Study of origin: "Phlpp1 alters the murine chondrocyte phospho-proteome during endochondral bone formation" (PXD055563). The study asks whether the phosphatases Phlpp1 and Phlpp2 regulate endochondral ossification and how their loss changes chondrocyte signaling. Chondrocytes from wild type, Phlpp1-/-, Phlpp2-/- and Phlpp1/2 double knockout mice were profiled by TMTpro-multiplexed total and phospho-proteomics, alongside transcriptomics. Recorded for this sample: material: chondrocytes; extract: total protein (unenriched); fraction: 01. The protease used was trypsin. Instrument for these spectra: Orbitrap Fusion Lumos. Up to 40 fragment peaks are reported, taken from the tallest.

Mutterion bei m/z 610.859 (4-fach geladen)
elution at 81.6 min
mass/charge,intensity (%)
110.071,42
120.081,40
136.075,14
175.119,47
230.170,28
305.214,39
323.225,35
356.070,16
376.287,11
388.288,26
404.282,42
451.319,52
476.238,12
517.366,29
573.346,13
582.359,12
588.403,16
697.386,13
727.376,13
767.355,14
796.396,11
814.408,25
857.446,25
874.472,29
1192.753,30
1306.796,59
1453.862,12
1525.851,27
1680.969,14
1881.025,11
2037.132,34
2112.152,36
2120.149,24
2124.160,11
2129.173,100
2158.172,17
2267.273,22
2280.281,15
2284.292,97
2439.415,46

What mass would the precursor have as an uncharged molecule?
In daltons, 2439.407, from (m/z − 1.00728) × 4.

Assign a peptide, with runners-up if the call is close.
[TMTpro]-VLAGDK[TMTpro]NFITAEELRR [0.99]

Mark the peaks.
* 175.119 = y1
* 573.346 = y4
* 874.472 = y7
* 1680.969 = y11
* 2037.132 = y15
* 404.282 = b1
* 517.366 = b2
* 588.403 = b3
* 1192.753 = b6
* 1306.796 = b7
* 1453.862 = b8
* 857.446 = y7-NH3
* 376.287 = a1
* 120.081 = imm(F)
* 305.214 = intact tag

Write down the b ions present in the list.
b1, b2, b3, b6, b7 and b8.